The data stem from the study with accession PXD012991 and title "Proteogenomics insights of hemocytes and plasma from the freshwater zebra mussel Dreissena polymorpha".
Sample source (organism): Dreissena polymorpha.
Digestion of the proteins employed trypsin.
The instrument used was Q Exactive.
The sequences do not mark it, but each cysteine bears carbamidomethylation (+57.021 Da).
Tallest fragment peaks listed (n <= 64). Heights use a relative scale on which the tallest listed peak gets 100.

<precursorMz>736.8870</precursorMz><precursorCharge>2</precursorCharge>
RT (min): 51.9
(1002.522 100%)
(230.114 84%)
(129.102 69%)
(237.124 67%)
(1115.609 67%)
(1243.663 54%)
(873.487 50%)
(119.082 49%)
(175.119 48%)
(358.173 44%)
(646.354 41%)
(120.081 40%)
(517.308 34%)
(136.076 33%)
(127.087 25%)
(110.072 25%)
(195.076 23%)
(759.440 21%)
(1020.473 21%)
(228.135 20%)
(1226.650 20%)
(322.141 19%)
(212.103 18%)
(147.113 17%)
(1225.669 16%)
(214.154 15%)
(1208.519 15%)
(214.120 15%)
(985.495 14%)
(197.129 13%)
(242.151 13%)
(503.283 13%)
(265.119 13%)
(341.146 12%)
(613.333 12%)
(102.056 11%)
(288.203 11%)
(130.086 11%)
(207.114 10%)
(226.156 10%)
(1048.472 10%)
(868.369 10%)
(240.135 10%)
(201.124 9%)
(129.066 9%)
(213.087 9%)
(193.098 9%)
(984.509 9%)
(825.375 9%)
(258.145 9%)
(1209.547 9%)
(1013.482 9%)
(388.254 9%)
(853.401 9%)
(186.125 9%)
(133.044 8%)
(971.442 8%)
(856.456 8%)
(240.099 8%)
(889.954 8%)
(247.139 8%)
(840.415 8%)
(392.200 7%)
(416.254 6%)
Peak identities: y1 175.119, y2 288.203, y4 517.308, y5 646.354, y6 759.440, y7 873.487, y8 1002.522, y9 1115.609, y10 1243.663, b2 230.114, b3 358.173, y7-NH3 856.456, y8-H2O 984.509, y8-NH3 985.495, y10-H2O 1225.669, y10-NH3 1226.650, y10-H2O 2+ 613.333, b2-H2O 212.103, b2-NH3 213.087, b3-NH3 341.146, internal QI-CO 214.154, internal NL 228.135, internal QI 242.151, imm. E 102.056
Candidate: TQQIENLETQLR
How sure: confident, 99%
Other possibilities: -
Mods: none
Molecular formula: C61H105N19O23
Calculated mass: 1471.7631 Da
Mass error: -2.5 ppm
Explained intensity: 52%
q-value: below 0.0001
From protein: Sorting nexin-2 (DPMN_100729, A0A9D4LGF3)
Protein positions: 310-321
Observed mass: 1471.759 Da